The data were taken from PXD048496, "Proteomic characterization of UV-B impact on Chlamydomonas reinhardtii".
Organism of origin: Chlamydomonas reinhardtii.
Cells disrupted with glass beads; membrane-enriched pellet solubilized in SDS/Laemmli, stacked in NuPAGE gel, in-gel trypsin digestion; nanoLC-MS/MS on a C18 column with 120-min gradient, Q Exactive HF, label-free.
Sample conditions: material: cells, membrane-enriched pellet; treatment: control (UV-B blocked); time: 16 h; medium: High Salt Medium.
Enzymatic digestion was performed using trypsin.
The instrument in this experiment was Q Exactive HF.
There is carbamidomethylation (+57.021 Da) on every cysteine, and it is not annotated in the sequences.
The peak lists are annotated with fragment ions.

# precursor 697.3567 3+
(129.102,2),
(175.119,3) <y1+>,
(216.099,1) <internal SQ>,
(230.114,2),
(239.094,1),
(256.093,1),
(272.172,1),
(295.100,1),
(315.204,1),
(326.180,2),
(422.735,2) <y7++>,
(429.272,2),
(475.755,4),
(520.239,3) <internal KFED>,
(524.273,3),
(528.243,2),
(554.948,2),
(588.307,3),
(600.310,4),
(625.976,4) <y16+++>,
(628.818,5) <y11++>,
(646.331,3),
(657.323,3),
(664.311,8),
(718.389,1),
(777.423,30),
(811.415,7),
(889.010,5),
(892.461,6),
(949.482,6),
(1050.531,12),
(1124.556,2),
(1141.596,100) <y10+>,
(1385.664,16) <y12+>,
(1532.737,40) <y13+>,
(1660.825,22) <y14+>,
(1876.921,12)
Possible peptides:
1) LTSQKFEDPAEGEEVVRR | 90%
Modifications: none
Formula: C89H144N26O32
Error: +2.0 ppm
Intensity explained: 60%
Backbone bonds with an ion: 8 of 17
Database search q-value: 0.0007
Protein: H(+)-transporting two-sector ATPase (CHLRE_10g461050v5, A8I164)
Precursor neutral mass: 2089.048 Da
Order not fixed by the main ion series: L1-T2, S3-Q4, P9-E11, G12-R17